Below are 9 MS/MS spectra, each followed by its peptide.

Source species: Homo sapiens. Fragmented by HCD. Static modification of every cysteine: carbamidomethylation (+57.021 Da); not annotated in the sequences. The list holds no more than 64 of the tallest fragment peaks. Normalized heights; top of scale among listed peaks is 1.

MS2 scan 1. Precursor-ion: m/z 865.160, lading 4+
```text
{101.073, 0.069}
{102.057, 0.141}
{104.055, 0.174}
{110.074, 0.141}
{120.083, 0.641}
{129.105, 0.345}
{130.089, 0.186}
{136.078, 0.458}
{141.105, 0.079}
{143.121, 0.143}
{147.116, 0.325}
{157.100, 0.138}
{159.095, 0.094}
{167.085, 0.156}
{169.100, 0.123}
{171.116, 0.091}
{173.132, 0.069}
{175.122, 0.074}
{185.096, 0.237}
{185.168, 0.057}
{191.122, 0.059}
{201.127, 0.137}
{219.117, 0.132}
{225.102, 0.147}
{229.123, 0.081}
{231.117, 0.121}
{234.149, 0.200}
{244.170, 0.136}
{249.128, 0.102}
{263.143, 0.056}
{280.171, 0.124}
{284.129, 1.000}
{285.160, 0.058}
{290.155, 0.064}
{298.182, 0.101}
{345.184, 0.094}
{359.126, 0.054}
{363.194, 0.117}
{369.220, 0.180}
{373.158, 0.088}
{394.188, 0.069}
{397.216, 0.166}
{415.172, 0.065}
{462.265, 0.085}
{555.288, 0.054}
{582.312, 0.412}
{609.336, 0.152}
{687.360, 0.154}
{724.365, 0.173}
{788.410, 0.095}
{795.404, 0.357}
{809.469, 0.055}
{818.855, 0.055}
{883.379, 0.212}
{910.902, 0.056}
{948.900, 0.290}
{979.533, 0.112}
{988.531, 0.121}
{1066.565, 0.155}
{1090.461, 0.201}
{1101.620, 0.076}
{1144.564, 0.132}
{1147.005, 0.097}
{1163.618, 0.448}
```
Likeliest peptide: LLEKSHCIAEVENDEMPADLPSLAADFVESK (0.90)
Modifications: only the fixed ones | Formula: C149H237N37O53S2 | Calculated monoisotopic mass: 3456.6429 Da | Bonds covered: 11 of 30 | Source protein: Albumin (ALB, P02768) | Residues: 307-337 | Protein's organism: Homo sapiens | Measured neutral mass: 3456.611 Da | Order taken from the database: L1-C7, I8-L20, L23-A24
Peak labels: 147.116 y1 +K, 234.149 y2 +S, 363.194 y3 +E, 462.265 y4 +V, 609.336 y5 +F, 724.365 y6 +D, 795.404 y7 +A, 979.533 y9 +LA, 1066.565 y10 +S, 1163.618 y11 +P, 582.312 y11^2, 290.155 b7^3, 129.105 y1-18, 130.089 y1-17, 345.184 y3-18, 687.360 y13-18^2, 280.171 int LPS-18, 284.129 int PAD, 298.182 int LPS, 359.126 int END, 369.220 int PSLA, 397.216 int PADL, 415.172 int MPAD, 555.288 int PSLAAD, 102.057 immonium E, 104.055 immonium M, 110.074 immonium H, 120.083 immonium F

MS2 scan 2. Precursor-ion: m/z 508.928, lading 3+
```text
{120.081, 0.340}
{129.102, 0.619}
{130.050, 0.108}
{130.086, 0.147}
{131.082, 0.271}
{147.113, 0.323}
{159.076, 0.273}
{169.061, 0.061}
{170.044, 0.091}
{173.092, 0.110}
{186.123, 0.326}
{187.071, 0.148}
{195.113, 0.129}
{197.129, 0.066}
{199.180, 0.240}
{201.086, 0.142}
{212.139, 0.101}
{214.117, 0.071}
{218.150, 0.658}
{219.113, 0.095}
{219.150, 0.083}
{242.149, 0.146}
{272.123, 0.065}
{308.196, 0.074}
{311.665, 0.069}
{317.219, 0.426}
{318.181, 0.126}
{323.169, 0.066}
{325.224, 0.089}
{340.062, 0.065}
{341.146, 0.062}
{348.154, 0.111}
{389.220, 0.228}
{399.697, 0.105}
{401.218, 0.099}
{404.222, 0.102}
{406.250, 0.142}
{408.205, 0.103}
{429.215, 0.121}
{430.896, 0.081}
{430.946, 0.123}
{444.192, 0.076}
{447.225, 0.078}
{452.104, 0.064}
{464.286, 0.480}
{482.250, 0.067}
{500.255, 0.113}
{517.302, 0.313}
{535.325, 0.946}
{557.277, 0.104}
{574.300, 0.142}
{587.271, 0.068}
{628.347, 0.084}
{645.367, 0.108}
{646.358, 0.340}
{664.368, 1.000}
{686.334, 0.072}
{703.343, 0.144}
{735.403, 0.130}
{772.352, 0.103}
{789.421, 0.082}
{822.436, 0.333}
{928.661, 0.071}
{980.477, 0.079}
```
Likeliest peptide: KM(ox)LQGESAEAFVAK (0.99)
Modifications: oxidation on M2 | Formula: C66H109N17O22S | Calculated monoisotopic mass: 1523.7654 Da | Bonds covered: 10 of 13 | Source protein: U3 small nucleolar RNA-associated protein 6 homolog (UTP6, Q9NYH9) | Residues: 575-588 | Protein's organism: Homo sapiens | Measured neutral mass: 1523.762 Da | Order taken from the database: K1-L3, Q4-G5
Peak labels: 147.113 y1 +K, 218.150 y2 +A, 317.219 y3 +V, 464.286 y4 +F, 535.325 y5 +A, 664.368 y6 +E, 735.403 y7 +A, 822.436 y8 +S, 389.220 b3 +KM(ox)L, 195.113 b3^2, 574.300 b5 +QG, 703.343 b6 +E, 129.102 y1-18, 130.086 y1-17, 646.358 y6-18, 212.139 b2-64, 325.224 b3-64, 500.255 b4-17, 557.277 b5-17, 131.082 int SA-28, 159.076 int SA, 169.061 int GE-18, 173.092 int AE-28, 187.071 int GE, 201.086 int AE, 219.113 int AF, 242.149 int LQ, 272.123 int AEA, 318.181 int AFV, 348.154 int EAF, 447.225 int EAFV, 120.081 immonium F

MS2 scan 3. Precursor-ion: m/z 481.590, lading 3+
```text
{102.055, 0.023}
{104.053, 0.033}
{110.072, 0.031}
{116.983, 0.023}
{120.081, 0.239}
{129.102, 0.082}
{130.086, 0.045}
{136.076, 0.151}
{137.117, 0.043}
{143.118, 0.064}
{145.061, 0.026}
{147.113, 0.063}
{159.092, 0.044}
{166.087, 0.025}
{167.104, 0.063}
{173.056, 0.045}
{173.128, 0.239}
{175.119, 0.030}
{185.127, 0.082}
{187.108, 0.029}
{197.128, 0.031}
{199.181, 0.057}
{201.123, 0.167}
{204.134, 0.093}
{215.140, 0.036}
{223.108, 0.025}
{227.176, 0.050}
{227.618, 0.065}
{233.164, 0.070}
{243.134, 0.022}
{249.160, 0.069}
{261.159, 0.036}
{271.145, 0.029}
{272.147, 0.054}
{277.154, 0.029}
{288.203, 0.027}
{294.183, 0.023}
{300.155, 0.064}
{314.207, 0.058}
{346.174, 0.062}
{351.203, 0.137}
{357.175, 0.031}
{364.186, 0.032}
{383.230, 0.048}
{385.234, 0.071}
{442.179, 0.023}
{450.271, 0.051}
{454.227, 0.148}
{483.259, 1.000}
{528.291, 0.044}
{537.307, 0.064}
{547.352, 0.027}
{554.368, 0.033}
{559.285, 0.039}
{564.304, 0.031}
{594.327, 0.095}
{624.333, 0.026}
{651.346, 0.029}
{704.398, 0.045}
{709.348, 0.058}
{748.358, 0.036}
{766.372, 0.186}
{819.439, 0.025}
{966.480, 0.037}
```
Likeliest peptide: SLLYSIGN(deam)GSVFGK (0.99)
Modifications: deamidation on N8 | Formula: C66H103N15O21 | Calculated monoisotopic mass: 1441.7453 Da | Bonds covered: 12 of 13 | Source protein: Malate dehydrogenase, cytoplasmic (MDH1, P40925) | Residues: 19-32 | Protein's organism: Homo sapiens | Measured neutral mass: 1441.748 Da | Order taken from the database: S1-L2
Peak labels: 147.113 y1 +K, 204.134 y2 +G, 351.203 y3 +F, 450.271 y4 +V, 537.307 y5 +S, 594.327 y6 +G, 709.348 y7 +N(deam), 766.372 y8 +G, 966.480 y10 +SI, 201.123 b2 +SL, 314.207 b3 +L, 564.304 b5 +YS, 129.102 y1-18, 130.086 y1-17, 187.108 y2-17, 346.174 y7-18^2, 748.358 y8-18, 173.128 a2, 364.186 int LYS, 120.081 immonium F, 136.076 immonium Y

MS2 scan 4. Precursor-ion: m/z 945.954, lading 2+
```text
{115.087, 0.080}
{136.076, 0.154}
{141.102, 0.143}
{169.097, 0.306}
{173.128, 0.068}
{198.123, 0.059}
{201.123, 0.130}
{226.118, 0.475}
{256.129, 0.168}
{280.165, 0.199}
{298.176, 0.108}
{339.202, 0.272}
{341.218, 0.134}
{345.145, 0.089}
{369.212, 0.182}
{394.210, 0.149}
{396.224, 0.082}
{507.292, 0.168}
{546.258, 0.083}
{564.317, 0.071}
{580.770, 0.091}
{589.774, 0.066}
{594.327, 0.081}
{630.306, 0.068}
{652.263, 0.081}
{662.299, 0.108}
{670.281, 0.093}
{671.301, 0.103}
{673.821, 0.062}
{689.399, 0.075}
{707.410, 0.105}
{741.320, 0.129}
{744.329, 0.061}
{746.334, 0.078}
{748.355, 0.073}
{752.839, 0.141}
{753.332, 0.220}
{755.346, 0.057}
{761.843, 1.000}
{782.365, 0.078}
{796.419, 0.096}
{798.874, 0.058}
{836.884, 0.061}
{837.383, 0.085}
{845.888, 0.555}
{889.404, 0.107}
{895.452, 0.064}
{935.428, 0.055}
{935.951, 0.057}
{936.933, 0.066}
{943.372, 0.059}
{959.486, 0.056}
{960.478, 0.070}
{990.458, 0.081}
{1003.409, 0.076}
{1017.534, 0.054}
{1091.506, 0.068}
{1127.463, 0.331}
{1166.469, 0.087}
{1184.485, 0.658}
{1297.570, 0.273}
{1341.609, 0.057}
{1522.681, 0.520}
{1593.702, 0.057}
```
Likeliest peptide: LSPAPQLGPSSDAHTSYY (0.90)
Modifications: none | Formula: C84H123N21O29 | Calculated monoisotopic mass: 1889.8796 Da | Bonds covered: 11 of 17 | Source protein: SUN domain-containing protein 2 (SUN2, Q9UH99) | Residues: 53-70 | Protein's organism: Homo sapiens | Measured neutral mass: 1889.893 Da | Order taken from the database: P5-Q6, P9-S10, S11-D12, H14-S16
Peak labels: 345.145 y2 +YY, 670.281 y5 +HTS, 741.320 y6 +A, 943.372 y8 +SD, 1127.463 y10 +PS, 1184.485 y11 +G, 1297.570 y12 +L, 1522.681 y14 +PQ, 761.843 y14^2, 845.888 y16^2 +PA, 889.404 y17^2 +S, 201.123 b2 +LS, 298.176 b3 +P, 369.212 b4 +A, 594.327 b6 +PQ, 707.410 b7 +L, 1166.469 y11-18, 752.839 y14-18^2, 753.332 y14-17^2, 836.884 y16-18^2, 837.383 y16-17^2, 280.165 b3-18, 689.399 b7-18, 1017.534 b11-18, 173.128 a2, 341.218 a4, 936.933 parent-18^2, 141.102 int PA-28, 169.097 int PA, 198.123 int PQ-28, 226.118 int PQ, 256.129 int SPA, 339.202 int PQL, 394.210 int PAPQ, 396.224 int PQLG, 507.292 int PAPQL, 564.317 int PAPQLG, 136.076 immonium Y

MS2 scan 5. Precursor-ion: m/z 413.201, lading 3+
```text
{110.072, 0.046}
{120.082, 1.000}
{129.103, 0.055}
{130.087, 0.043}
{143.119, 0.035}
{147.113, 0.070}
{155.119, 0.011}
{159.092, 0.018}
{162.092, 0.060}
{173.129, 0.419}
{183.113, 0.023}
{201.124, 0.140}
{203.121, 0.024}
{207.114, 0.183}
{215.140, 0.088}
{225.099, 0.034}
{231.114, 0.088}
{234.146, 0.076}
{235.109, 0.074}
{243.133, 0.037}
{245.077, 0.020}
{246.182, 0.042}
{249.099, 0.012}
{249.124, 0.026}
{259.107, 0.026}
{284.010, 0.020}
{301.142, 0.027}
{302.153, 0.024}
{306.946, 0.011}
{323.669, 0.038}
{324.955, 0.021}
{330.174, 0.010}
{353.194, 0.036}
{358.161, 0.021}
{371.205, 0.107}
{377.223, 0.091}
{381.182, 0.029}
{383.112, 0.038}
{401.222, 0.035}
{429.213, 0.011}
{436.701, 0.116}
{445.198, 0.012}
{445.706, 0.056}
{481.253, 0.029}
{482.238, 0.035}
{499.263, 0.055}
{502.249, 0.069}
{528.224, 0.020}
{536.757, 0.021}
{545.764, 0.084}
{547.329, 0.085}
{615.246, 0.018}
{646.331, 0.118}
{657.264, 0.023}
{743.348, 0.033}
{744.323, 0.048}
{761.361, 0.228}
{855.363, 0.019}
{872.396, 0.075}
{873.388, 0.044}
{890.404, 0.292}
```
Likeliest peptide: FSLEDFQHSK (0.99)
Modifications: none | Formula: C56H80N14O18 | Calculated monoisotopic mass: 1236.5775 Da | Bonds covered: 9 of 9 | Source protein: 3-keto-steroid reductase/17-beta-hydroxysteroid dehydrogenase 7 (HSD17B7, P56937) | Residues: 179-188 | Protein's organism: Homo sapiens | Measured neutral mass: 1236.581 Da | Order taken from the database: none
Peak labels: 147.113 y1 +K, 234.146 y2 +S, 371.205 y3 +H, 499.263 y4 +Q, 646.331 y5 +F, 323.669 y5^2, 761.361 y6 +D, 381.182 y6^2, 890.404 y7 +E, 445.706 y7^2, 502.249 y8^2 +L, 545.764 y9^2 +S, 235.109 b2 +FS, 129.103 y1-18, 130.087 y1-17, 353.194 y3-18, 481.253 y4-18, 482.238 y4-17, 743.348 y6-18, 872.396 y7-18, 436.701 y7-18^2, 536.757 y9-18^2, 207.114 a2, 173.129 int SL-28, 183.113 int SL-18, 201.124 int SL, 215.140 int LE-28, 225.099 int HS, 243.133 int LE, 245.077 int ED, 358.161 int LED, 445.198 int SLED, 528.224 int DFQH, 110.072 immonium H, 120.082 immonium F

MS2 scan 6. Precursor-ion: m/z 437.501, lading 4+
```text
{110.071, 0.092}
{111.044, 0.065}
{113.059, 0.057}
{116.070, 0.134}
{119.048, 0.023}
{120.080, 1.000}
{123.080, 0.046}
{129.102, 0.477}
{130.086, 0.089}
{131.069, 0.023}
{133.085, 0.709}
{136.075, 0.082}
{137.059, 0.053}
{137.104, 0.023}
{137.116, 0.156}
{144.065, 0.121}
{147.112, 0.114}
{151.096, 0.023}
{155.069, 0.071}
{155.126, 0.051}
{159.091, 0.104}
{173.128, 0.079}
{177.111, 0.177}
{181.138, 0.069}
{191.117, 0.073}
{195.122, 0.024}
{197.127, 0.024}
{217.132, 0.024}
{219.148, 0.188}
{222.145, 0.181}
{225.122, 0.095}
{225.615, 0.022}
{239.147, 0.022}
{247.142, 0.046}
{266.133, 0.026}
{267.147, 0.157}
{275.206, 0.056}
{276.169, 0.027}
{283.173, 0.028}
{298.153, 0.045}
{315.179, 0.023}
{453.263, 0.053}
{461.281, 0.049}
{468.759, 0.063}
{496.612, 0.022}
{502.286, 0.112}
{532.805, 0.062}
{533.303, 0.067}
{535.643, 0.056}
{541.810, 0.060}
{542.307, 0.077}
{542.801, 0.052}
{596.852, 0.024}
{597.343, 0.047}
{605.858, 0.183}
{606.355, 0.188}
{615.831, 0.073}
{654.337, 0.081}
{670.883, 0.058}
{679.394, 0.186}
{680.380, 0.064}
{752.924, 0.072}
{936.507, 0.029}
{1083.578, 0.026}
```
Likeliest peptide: (ac)-TVFFKTLRNHWKK (0.99)
Modifications: acetylation on the N-terminus | Formula: C84H127N23O18 | Calculated monoisotopic mass: 1745.9729 Da | Bonds covered: 8 of 12 | Source protein: Acylglycerol kinase, mitochondrial (AGK, Q53H12) | Residues: 2-14 | Protein's organism: Homo sapiens | Measured neutral mass: 1745.975 Da | Order taken from the database: T6-H10
Peak labels: 147.112 y1 +K, 275.206 y2 +K, 461.281 y3 +W, 541.810 y8^2, 605.858 y9^2 +K, 679.394 y10^2 +F, 453.263 y10^3, 752.924 y11^2 +F, 502.286 y11^3, 144.065 b1 +(ac)-T, 129.102 y1-18, 130.086 y1-17, 532.805 y8-18^2, 533.303 y8-17^2, 596.852 y9-18^2, 597.343 y9-17^2, 670.883 y10-17^2, 225.122 b2-18, 116.070 a1, 219.148 int VF-28, 247.142 int VF, 276.169 int FK, 315.179 int WK, 110.071 immonium H, 120.080 immonium F, 159.091 immonium W, 542.307 y8^2 iso1, 606.355 y9^2 iso1

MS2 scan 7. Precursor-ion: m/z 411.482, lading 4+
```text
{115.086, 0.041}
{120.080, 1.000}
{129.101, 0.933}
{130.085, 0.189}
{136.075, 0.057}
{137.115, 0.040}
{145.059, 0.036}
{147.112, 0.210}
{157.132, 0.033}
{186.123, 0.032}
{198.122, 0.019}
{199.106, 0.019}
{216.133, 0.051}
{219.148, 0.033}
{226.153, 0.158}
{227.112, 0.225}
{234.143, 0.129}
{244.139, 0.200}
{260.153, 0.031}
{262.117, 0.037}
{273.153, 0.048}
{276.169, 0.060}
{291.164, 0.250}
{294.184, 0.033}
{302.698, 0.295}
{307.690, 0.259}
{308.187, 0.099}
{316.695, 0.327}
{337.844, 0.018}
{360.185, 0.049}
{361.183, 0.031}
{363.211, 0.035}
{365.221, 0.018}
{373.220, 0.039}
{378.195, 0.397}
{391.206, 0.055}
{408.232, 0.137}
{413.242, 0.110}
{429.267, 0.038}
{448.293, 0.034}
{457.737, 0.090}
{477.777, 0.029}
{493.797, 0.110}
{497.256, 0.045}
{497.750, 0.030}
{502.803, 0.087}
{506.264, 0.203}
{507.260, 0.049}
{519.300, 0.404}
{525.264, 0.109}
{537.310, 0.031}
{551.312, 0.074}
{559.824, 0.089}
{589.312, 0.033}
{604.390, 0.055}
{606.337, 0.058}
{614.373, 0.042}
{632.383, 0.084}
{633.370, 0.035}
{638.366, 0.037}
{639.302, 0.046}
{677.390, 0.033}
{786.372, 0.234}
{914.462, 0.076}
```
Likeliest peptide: SRFKLPKFNFSGSK (0.99)
Modifications: none | Formula: C77H119N21O19 | Calculated monoisotopic mass: 1641.8991 Da | Bonds covered: 12 of 13 | Source protein: Neuroblast differentiation-associated protein AHNAK (AHNAK, Q09666) | Residues: 3350-3363 | Protein's organism: Homo sapiens | Measured neutral mass: 1641.899 Da | Order taken from the database: S1-R2
Peak labels: 147.112 y1 +K, 234.143 y2 +S, 291.164 y3 +G, 378.195 y4 +S, 525.264 y5 +F, 639.302 y6 +N, 786.372 y7 +F, 914.462 y8 +K, 457.737 y8^2, 506.264 y9^2 +P, 337.844 y9^3, 244.139 b2 +SR, 391.206 b3 +F, 519.300 b4 +K, 260.153 b4^2, 632.383 b5 +L, 316.695 b5^2, 365.221 b6^2 +P, 429.267 b7^2 +K, 502.803 b8^2 +F, 559.824 b9^2 +N, 129.101 y1-18, 130.085 y1-17, 216.133 y2-18, 273.153 y3-18, 360.185 y4-18, 497.256 y9-18^2, 497.750 y9-17^2, 227.112 b2-17, 614.373 b5-18, 307.690 b5-18^2, 493.797 b8-18^2, 551.312 b9-17^2, 363.211 a3, 604.390 a5, 145.059 int SG, 226.153 int PK, 262.117 int FN, 276.169 int FK, 373.220 int PKF, 120.080 immonium F

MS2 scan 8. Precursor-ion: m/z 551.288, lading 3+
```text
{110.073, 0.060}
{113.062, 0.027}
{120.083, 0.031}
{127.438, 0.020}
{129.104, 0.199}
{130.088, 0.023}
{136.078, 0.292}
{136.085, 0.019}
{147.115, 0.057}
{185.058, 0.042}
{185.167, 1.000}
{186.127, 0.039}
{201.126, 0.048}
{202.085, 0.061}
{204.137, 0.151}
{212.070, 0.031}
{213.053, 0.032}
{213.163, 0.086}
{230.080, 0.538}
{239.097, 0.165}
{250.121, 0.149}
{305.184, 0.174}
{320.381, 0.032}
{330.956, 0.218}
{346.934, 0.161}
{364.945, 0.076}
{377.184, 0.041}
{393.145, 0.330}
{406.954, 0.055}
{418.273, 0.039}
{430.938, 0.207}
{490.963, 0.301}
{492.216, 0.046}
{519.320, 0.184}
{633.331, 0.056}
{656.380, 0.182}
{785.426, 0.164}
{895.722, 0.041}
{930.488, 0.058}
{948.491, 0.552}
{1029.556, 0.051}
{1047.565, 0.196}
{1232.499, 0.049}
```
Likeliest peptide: VIDNYVYEHTLTGK (0.99)
Modifications: none | Formula: C75H114N18O24 | Calculated monoisotopic mass: 1650.8253 Da | Bonds covered: 10 of 13 | Source protein: Antizyme inhibitor 1 (AZIN1, O14977) | Residues: 24-37 | Protein's organism: Homo sapiens | Measured neutral mass: 1650.842 Da | Order taken from the database: V1-I2, D3-Y5
Peak labels: 147.115 y1 +K, 204.137 y2 +G, 305.184 y3 +T, 418.273 y4 +L, 519.320 y5 +T, 656.380 y6 +H, 785.426 y7 +E, 948.491 y8 +Y, 1047.565 y9 +V, 213.163 b2 +VI, 129.104 y1-18, 130.088 y1-17, 186.127 y2-18, 201.126 y4-17^2, 930.488 y8-18, 1029.556 y9-18, 185.167 a2, 202.085 int DN-28, 230.080 int DN, 377.184 int NYV, 393.145 int DNY, 492.216 int DNYV, 110.073 immonium H, 136.078 immonium Y

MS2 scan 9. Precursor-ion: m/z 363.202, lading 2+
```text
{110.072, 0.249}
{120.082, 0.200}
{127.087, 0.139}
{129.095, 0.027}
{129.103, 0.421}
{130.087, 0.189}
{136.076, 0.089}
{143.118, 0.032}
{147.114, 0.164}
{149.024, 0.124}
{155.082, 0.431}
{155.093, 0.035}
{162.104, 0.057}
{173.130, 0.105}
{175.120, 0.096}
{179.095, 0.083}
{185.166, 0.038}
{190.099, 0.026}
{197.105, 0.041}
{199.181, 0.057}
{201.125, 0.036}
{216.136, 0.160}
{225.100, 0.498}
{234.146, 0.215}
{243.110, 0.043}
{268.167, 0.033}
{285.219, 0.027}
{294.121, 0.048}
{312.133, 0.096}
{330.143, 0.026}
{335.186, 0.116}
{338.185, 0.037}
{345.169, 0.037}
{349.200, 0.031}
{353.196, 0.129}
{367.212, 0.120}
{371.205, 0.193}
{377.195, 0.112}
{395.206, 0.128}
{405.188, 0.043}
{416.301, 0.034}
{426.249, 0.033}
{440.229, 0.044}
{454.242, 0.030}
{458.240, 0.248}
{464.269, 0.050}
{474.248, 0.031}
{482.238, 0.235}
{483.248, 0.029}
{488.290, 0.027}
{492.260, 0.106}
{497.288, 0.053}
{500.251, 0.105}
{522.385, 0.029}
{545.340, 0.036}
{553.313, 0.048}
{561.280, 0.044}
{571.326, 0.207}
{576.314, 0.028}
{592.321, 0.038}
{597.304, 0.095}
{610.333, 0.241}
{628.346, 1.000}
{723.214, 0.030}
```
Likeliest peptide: PGLSHSK (0.99)
Modifications: none | Formula: C31H52N10O10 | Calculated monoisotopic mass: 724.3868 Da | Bonds covered: 6 of 6 | Source protein: Zinc finger imprinted 2 (ZIM2, Q9NZV7) | Residues: 442-448 | Protein's organism: Homo sapiens | Measured neutral mass: 724.389 Da | Order taken from the database: none
Peak labels: 147.114 y1 +K, 234.146 y2 +S, 371.205 y3 +H, 458.240 y4 +S, 571.326 y5 +L, 628.346 y6 +G, 155.082 b2 +PG, 268.167 b3 +L, 492.260 b5 +SH, 129.103 y1-18, 130.087 y1-17, 216.136 y2-18, 353.196 y3-18, 440.229 y4-18, 553.313 y5-18, 610.333 y6-18, 474.248 b5-18, 561.280 b6-18, 127.087 a2, 173.130 int LS-28, 197.105 int SH-28, 201.125 int LS, 225.100 int SH, 294.121 int SHS-18, 312.133 int SHS, 338.185 int LSH, 395.206 int GLSH, 110.072 immonium H